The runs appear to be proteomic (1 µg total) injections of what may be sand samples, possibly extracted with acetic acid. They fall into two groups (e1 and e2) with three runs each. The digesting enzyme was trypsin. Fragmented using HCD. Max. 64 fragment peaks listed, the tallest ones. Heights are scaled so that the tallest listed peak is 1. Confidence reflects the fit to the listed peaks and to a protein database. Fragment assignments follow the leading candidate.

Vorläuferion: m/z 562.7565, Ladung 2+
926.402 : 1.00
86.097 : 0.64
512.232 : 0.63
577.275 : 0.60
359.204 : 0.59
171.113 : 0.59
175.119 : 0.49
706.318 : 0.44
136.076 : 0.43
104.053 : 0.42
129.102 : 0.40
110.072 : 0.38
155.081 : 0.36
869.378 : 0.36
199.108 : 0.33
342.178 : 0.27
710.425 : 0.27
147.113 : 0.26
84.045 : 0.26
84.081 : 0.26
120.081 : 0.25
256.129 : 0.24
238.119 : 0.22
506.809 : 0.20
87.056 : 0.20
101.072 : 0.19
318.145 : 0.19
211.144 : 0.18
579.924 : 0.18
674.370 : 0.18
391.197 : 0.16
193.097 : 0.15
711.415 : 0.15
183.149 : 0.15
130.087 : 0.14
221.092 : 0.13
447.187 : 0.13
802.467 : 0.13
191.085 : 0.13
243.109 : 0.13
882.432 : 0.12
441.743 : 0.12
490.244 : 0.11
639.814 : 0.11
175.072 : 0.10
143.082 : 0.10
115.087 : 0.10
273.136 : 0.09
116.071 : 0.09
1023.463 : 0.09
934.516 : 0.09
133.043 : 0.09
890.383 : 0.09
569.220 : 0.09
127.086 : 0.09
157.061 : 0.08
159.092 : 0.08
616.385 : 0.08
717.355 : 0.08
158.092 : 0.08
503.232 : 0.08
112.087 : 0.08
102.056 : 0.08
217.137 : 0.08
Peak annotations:
y1: 175.119
y3: 359.204
y4: 490.244
y5: 577.275
y6: 706.318
y7: 869.378
y8: 926.402
y9: 1023.463
y9++: 512.232
b2: 199.108
b3: 256.129
y1-NH3: 158.092
y3-NH3: 342.178
y9-H2O++: 503.232
b3-H2O: 238.119
a2: 171.113
internal-PG-CO: 127.086
internal-PG: 155.081
internal-GY-CO: 193.097
internal-GY: 221.092
internal-PGY: 318.145
internal-PGYE: 447.187
imm. E-H2O: 84.045
imm. E: 102.056
imm. M: 104.053
imm. R-NH3: 112.087
imm. Y: 136.076
Candidate: TPGYESMPSR
Probability correct: 99%
Error: +1.5 ppm
Backbone bonds with an ion: 8 of 9
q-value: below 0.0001
Residues the ladder does not order: P8-S9